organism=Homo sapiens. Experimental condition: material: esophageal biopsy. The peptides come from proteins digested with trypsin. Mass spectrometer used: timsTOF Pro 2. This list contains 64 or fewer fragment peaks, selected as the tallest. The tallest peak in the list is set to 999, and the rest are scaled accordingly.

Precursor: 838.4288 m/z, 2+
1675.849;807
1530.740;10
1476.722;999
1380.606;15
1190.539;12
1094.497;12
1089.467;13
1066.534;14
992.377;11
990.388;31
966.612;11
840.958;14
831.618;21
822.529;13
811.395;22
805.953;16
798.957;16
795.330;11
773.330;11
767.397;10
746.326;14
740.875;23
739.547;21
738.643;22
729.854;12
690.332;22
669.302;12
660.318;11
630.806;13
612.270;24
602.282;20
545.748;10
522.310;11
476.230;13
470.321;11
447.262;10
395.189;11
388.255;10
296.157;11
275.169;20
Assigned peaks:
275.169  y2
388.255  y3
690.332  y12++
729.854  y13-H2O++
1066.534  y9
1476.722  y13
1675.849  prec
Likeliest peptide: AKPPSEAEYTDVLQK - 0.90
Mods: none
Chemical formula: C74H118N18O26
Monoisotopic mass: 1674.8465 Da
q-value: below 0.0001